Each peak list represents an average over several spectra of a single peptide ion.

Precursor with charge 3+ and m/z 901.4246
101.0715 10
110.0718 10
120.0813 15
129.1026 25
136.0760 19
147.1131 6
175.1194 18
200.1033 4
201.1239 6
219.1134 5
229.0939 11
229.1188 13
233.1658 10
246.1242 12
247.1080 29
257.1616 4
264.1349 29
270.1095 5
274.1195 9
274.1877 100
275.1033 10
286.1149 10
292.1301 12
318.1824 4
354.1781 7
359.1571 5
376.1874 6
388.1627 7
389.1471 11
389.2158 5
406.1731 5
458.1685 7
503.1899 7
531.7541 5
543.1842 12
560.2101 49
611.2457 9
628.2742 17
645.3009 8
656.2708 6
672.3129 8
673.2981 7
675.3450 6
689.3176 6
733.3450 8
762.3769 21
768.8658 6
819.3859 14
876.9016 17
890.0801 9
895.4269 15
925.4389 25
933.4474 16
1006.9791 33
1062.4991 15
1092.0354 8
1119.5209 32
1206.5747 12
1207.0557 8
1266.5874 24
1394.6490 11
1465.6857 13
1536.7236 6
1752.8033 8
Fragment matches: 175.12 (y1+ +R); 274.19 (y2+ +V); 389.22 (y3+ +D); 675.35 (y6+ +NTA); 762.38 (y7+ +S); 925.44 (y8+ +Y); 1062.50 (y9+ +H); 531.75 (y9++); 1119.52 (y10+ +G); 1266.59 (y11+ +F); 1394.65 (y12+ +Q); 1465.69 (y13+ +A); 733.35 (y13++); 1536.72 (y14+ +A); 768.87 (y14++); 819.39 (y15++ +T); 1752.80 (y16+ +D); 876.90 (y16++); 933.45 (y17++ +I); 1006.98 (y18++ +F); 1092.04 (y20++ +GI); 292.13 (b2+ +QY); 406.17 (b3+ +N); 257.16 (y2-NH3+); 689.32 (y12-NH3++); 274.12 (b2-H2O+); 275.10 (b2-NH3+); 388.16 (b3-H2O+); 389.15 (b3-NH3+); 503.19 (b4-NH3+); 560.21 (b5-NH3+); 672.31 (b6-H2O+); 673.30 (b6-NH3+); 101.07 (a1+); 264.13 (a2+); 895.43 (precursor-H2O+++); 200.10 (internal-AQ); 201.12 (internal-ID-CO); 229.09 (internal-NN); 229.12 (internal-ID); 286.11 (internal-NNG); 318.18 (internal-GIF); 359.16 (internal-DTAA); 376.19 (internal-FID); 110.07 (immonium H); 120.08 (immonium F); 136.08 (immonium Y)
Assignment: QYNNGIFIDTAAQFGHYSNTADVR (99%)
Elemental formula: C119H172N34O39; Calculated mass: 2701.2521 Da; Intensity explained: 79%; Backbone bonds with an ion: 19 of 23; Stretches of unproven order: Q1-Y2, G5-I6, N19-A21

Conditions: The sample analysed here came from Escherichia coli. Fragmentation type: HCD.